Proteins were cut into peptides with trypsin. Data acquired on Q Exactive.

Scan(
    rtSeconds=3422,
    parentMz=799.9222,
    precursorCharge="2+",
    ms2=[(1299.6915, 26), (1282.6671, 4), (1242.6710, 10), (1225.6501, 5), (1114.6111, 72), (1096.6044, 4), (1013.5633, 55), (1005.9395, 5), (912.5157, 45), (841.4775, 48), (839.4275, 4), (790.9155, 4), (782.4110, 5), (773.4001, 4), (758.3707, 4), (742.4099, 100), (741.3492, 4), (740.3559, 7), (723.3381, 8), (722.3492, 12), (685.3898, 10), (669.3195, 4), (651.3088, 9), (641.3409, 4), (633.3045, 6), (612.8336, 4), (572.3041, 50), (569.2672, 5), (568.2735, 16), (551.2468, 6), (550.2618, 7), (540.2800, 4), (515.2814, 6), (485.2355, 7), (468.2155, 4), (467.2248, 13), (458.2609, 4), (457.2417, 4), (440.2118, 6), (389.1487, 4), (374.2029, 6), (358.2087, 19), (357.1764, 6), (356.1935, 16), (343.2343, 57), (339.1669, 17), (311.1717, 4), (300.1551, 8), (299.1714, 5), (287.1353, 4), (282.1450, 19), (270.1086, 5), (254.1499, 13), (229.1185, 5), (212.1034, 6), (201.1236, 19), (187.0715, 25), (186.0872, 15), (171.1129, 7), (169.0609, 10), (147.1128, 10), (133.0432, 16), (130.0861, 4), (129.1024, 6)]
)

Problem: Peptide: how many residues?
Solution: It has 17 residues.

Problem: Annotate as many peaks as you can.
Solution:
  147.1128 y1+
  343.2343 y3+
  458.2609 y4+
  515.2814 y5+
  572.3041 y6+
  685.3898 y7+
  742.4099 y8+
  841.4775 y9+
  912.5157 y10+
  1013.5633 y11+
  1114.6111 y12+
  1242.6710 y13+
  1299.6915 y14+
  187.0715 b2+
  300.1551 b3+
  357.1764 b4+
  485.2355 b5+
  758.3707 b8+
  129.1024 y1-H2O+
  130.0861 y1-NH3+
  1096.6044 y12-H2O+
  1225.6501 y13-NH3+
  612.8336 y13-H2O++
  1282.6671 y14-NH3+
  641.3409 y14-H2O++
  169.0609 b2-H2O+
  282.1450 b3-H2O+
  339.1669 b4-H2O+
  467.2248 b5-H2O+
  568.2735 b6-H2O+
  669.3195 b7-H2O+
  740.3559 b8-H2O+
  741.3492 b8-NH3+
  839.4275 b9-H2O+
  457.2417 a5+
  790.9155 prec-H2O++
  171.1129 GL internal
  186.0872 GQ internal
  270.1086 GDP internal
  287.1353 GQT internal
  299.1714 LGQ internal
  356.1935 GLGQ internal

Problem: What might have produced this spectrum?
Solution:
* EGLGQTTAVGIGGDPVK, probability 99%

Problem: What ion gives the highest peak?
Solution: For m/z 742.4099, the assignment is y8+: the last 8 residues (GIGGDPVK), charge 1+.

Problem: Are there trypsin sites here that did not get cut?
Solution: There are none.